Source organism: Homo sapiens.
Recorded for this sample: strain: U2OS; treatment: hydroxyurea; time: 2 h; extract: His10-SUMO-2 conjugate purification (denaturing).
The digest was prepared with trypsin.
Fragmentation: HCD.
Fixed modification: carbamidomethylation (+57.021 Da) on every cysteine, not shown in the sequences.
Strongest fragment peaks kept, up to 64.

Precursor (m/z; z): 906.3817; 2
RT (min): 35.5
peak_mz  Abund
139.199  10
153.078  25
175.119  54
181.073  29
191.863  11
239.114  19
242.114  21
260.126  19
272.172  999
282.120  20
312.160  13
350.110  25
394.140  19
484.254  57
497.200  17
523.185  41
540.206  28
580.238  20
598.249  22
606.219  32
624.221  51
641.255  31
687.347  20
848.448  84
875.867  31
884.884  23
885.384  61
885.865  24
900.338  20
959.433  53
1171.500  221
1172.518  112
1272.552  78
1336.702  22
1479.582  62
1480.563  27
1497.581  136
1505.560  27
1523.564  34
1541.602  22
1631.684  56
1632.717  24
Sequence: (+43.01)-HTEETPDCESVPDPR (secure)
Modified residues: carbamylation on the N-terminus; Bond coverage: 8 of 14; Protein: Zinc finger protein 646 (ZNF646, O15015); Residues: 143-157; Measured neutral mass: 1810.749 Da; Order not shown by the fragments: P6-D7, C8-V11, P12-D13
Assignments:
153.08  a1
175.12  y1
181.07  b1
272.17  y2
282.12  b2
484.25  y4
540.21  b4
606.22  b10-H2O++
641.26  b5
959.43  y8
1171.50  y10
1272.55  y11
1631.68  y14